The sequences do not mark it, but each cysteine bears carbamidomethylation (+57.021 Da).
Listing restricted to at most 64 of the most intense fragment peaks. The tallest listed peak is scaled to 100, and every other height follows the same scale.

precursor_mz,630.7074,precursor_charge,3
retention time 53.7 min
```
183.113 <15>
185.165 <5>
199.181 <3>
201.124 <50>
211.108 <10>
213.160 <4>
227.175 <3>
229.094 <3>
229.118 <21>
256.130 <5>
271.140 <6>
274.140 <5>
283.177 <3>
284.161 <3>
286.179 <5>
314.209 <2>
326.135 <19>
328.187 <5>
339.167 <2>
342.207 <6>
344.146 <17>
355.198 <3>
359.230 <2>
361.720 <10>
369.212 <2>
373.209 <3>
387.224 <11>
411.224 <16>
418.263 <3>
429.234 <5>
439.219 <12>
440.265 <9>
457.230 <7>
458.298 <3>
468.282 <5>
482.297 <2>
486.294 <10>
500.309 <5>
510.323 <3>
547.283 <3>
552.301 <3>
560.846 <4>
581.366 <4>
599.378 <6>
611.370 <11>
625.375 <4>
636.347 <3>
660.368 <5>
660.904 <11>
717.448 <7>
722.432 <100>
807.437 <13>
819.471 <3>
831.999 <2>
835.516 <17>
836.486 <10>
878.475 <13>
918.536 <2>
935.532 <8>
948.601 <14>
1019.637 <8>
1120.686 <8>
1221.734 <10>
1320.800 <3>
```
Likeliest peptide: EVDIIVTTALIPGKPAPR - 0.99
Elemental formula: C86H148N22O25
Monoisotopic mass: 1889.0986 Da
Precursor error: +0.9 ppm
Explained intensity: 74%
From protein: NAD(P) transhydrogenase subunit alpha (pntA, A0A6L9JKW3)
Protein positions: 248-265
Species: Photorhabdus laumondii
Observed mass: 1889.100 Da
Residues whose order the peaks leave open: E1-V2, G13-K14, P15-R18
Labelled peaks: {"185.165": "IV-CO internal", "199.181": "II-CO internal", "201.124": "a2", "211.108": "b2-H2O", "213.160": "IV internal", "227.175": "II internal", "229.118": "b2", "256.130": "TTA-H2O internal", "274.140": "TTA internal", "283.177": "PGK internal", "286.179": "TAL internal", "314.209": "IVT internal", "326.135": "b3-H2O", "328.187": "VDI internal", "342.207": "DII internal", "344.146": "b3", "361.720": "y7²⁺", "373.209": "VTTA internal", "387.224": "TTAL internal", "418.263": "y8²⁺", "429.234": "a4", "439.219": "b4-H2O", "440.265": "y4", "457.230": "b4", "510.323": "y10²⁺", "552.301": "b5-H2O", "560.846": "y11²⁺", "611.370": "y12²⁺", "625.375": "y6", "660.904": "y13²⁺", "717.448": "y14²⁺", "722.432": "y7", "835.516": "y8", "948.601": "y9", "1019.637": "y10", "1120.686": "y11", "1221.734": "y12", "1320.800": "y13"}
Another precursor seems to contribute: VGNLAFLDVTGR, charge 2, m/z 631.35; its peaks: b3 271.140, y5 547.283, y6 660.368, y7 807.437, y8 878.475

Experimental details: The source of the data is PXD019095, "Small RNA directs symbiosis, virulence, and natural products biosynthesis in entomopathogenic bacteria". Sample origin: Photorhabdus laumondii. The study examines how the Hfq-dependent small RNA ArcZ controls specialized metabolite production in entomopathogenic bacteria by base-pairing with the mRNA of the repressor HexA. Label-free proteomics of bacterial cell pellets was used alongside transcriptomics to describe the regulon. Protein digestion was performed with trypsin. Tandem mass spectra were obtained on Q Exactive.